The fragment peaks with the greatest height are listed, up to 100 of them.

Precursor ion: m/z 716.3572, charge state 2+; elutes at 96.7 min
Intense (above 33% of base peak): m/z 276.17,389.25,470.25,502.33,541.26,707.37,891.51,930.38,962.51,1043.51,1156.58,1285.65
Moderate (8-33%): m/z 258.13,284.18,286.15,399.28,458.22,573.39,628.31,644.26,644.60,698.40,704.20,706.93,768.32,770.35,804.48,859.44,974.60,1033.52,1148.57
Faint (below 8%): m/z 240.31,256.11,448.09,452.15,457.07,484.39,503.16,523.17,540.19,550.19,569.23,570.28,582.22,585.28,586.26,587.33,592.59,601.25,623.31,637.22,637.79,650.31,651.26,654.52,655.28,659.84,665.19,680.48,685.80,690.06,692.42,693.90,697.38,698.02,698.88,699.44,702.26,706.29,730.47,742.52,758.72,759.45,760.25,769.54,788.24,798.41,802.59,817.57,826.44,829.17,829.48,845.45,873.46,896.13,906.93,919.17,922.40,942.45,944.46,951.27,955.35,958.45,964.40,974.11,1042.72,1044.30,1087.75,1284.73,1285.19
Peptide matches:
#1 (+42.01)-AGLDAASC(+57.02)AALLEK (99%)
PTMs: acetylation on the N-terminus and carbamidomethylation on C8 | Theoretical neutral mass: 1430.7075 Da | Mass error: -5.4 ppm | Intensity explained: 75% | Cleavages seen: 11 of 13 | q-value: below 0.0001 | Species: Prymnesium parvum | Order not shown by the fragments: A1-L3
Marked peaks: b11+ (1043.51); y8+ (891.51); y3+ (389.25); y4+ (502.33); b10+ (930.38); b12+ (1156.58); b6+ (541.26); b5+ (470.25); precursor-H2O++ (707.37); b13+ (1285.65); y9+ (962.51); y2+ (276.17); y7+ (804.48); y5+ (573.39); b7+ (628.31); y11+ (1148.57); y10+ (1033.52); b4+ (399.28); b9+ (859.44); b3+ (284.18); b8-H2O+ (770.35); y6+ (644.26); y2-H2O+ (258.13); a3+ (256.11); b8+ (788.24); y4-H2O+ (484.39); y9-H2O+ (944.46); b5-H2O+ (452.15); y4+ isotope (503.16); y8-H2O+ (873.46); b6-H2O+ (523.17)

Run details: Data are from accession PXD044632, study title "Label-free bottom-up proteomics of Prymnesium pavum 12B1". The sample was prepared from Prymnesium parvum. The sample: strain: 12B1; material: lyophilized cell pellet; extract: tryptic peptides (urea/SDS lysate). Digestion of the proteins employed trypsin. Instrument and fragmentation method: Orbitrap Fusion, CID. Expect fragment mass errors of up to 0.5 m/z.